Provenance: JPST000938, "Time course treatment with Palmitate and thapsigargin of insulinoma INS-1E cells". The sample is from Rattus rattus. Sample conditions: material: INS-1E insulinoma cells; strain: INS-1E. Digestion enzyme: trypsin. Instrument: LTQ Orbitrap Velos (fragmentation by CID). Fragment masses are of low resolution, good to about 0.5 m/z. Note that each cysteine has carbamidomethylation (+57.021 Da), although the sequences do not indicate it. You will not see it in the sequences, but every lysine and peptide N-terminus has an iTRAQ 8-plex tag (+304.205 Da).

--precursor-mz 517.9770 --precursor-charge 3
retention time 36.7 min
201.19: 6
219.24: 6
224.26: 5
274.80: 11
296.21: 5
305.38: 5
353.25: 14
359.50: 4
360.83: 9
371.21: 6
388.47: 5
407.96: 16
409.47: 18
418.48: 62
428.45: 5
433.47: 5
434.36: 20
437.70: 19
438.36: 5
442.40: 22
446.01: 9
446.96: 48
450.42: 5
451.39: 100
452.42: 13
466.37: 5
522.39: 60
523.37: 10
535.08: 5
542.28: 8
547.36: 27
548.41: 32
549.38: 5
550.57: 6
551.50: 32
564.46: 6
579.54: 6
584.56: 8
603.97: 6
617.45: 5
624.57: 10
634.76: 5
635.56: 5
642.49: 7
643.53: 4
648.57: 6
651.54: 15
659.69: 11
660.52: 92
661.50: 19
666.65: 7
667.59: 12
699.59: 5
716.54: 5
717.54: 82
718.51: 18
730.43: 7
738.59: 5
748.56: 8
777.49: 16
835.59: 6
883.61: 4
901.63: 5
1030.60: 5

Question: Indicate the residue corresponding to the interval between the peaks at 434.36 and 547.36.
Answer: The residue mass of leucine or isoleucine (L/I) is 113.08, which matches the gap of 113.00.

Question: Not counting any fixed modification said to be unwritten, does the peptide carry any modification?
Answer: Nope.

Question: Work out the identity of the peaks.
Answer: 451.39 [y_1]; 660.52 [b_3]; 717.54 [b_4]; 418.48 [y_5^2]; 522.39 [y_2]; 446.96 [y_6^2]; 551.50 [b_8^2]; 547.36 [b_2]; 442.40 [b_6-H2O^2]; 434.36 [b_1]; 661.50 [b_3 M+1]; 718.51 [b_4 M+1]; 409.47 [y_5-H2O^2]; 407.96 [b_5^2]; 651.54 [y_3]; 452.42 [y_1 M+1]; 523.37 [y_2 M+1]; 360.83 [y_4-H2O^2]; 642.49 [b_3-H2O]; 835.59 [y_5]; 1030.60 [b_7]; 738.59 [y_4]; 433.47 [y_1-H2O]; 901.63 [b_6]; 359.50 [b_4^2]; 883.61 [b_6-H2O]

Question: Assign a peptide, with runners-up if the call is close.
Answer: ELLGPSEAK [0.99]

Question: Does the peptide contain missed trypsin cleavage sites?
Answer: Zero.

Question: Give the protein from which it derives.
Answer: Kinesin-like protein KIF22 (Kif22, Q5I0E8, Rattus norvegicus), residues 384 to 392.

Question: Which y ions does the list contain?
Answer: y1, y2, y3, y4, y5 and y6.